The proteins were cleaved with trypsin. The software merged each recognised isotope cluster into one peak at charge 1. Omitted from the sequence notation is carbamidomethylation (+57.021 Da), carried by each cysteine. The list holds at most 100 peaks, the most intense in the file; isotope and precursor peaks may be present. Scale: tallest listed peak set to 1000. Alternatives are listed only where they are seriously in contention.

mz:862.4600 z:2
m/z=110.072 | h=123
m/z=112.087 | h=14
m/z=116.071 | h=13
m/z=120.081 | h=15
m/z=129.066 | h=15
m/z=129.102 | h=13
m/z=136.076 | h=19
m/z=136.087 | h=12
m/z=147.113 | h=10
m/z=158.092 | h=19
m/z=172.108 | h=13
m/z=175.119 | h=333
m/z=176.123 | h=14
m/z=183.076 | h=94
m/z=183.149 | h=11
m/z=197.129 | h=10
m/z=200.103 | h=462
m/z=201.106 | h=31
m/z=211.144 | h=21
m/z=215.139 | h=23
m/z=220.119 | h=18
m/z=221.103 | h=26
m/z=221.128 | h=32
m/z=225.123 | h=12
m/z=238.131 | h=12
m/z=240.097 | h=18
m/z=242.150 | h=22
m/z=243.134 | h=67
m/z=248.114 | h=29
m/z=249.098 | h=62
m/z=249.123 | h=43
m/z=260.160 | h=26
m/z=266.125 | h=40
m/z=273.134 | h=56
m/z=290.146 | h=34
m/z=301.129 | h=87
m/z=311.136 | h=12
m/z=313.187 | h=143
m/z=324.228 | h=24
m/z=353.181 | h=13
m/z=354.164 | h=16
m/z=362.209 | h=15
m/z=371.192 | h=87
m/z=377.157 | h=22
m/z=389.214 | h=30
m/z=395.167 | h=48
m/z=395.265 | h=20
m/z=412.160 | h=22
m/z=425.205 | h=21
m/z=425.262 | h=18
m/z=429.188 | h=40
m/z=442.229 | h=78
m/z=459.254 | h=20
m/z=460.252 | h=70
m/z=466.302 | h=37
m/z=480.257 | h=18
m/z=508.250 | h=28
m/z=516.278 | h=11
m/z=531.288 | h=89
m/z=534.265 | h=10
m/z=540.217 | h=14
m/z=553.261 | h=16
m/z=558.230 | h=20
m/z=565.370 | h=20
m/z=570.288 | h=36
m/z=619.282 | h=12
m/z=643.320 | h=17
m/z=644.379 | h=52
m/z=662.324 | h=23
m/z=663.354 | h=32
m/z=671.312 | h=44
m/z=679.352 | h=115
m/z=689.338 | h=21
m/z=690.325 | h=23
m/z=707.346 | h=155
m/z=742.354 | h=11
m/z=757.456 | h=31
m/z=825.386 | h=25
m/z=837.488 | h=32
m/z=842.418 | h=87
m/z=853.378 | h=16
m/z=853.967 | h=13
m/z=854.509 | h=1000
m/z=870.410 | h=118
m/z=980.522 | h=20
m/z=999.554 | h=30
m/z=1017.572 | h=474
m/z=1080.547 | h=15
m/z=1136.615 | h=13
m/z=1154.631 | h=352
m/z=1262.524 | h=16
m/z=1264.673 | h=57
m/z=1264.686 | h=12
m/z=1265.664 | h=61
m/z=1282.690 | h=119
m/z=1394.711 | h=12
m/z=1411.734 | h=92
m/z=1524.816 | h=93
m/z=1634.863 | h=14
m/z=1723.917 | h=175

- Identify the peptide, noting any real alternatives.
  AQLEQHYPLLAAVDR (confidence 0.99)

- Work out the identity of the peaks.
  854.51 -> y8, 1017.57 -> y9, 200.10 -> b2, 1154.63 -> y10, 175.12 -> y1, 1723.92 -> precursor, 707.35 -> b6, 313.19 -> b3, 110.07 -> H immonium, 1282.69 -> y11, 870.41 -> b7, 679.35 -> a6, 183.08 -> b2-NH3, 1524.82 -> y13, 1411.73 -> y12, 531.29 -> y5, 301.13 -> internal-HY, 842.42 -> a7, 371.19 -> internal-QLE, 442.23 -> b4, 460.25 -> y4, 243.13 -> internal-LE, 1265.66 -> y11-NH3, 1264.67 -> b11, 273.13 -> internal-HY-CO, 644.38 -> y6, 395.17 -> internal-EQH, 266.13 -> internal-QH, 429.19 -> internal-QHY, 466.30 -> internal-PLLAA, 570.29 -> b5, 290.15 -> y2, 837.49 -> y8-NH3, 757.46 -> y7, 201.11 -> b2+i, 389.21 -> y3, 999.55 -> y9-H2O, 508.25 -> internal-LEQH, 324.23 -> internal-PLL, 690.33 -> b6-NH3, 215.14 -> internal-LE-CO, 377.16 -> internal-EQH-H2O, 242.15 -> internal-QL, 211.14 -> internal-PL, 689.34 -> b6-H2O, 425.21 -> b4-NH3, 565.37 -> internal-PLLAAV, 558.23 -> internal-EQHY, 395.27 -> internal-PLLA, 158.09 -> y1-NH3, 136.08 -> Y immonium, 553.26 -> b5-NH3, 853.38 -> b7-NH3, 1080.55 -> b9, 112.09 -> R-NH3 immonium, 176.12 -> y1+i, 1634.86 -> y14-H2O, 1136.62 -> y10-H2O, 353.18 -> internal-QLE-H2O, 172.11 -> a2, 225.12 -> internal-LE-H2O, 238.13 -> internal-QH-CO, 1394.71 -> y12-NH3, 183.15 -> internal-PL-CO

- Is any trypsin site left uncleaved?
  The peptide contains none.

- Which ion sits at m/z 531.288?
  That's y5 at m/z 531.288, in other words the last 5 residues (AAVDR), charge 1+.

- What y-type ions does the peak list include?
  y1, y2, y3, y4, y5, y6, y7, y8, y9, y10, y11, y12 and y13.

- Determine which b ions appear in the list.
  b2, b3, b4, b5, b6, b7, b9 and b11.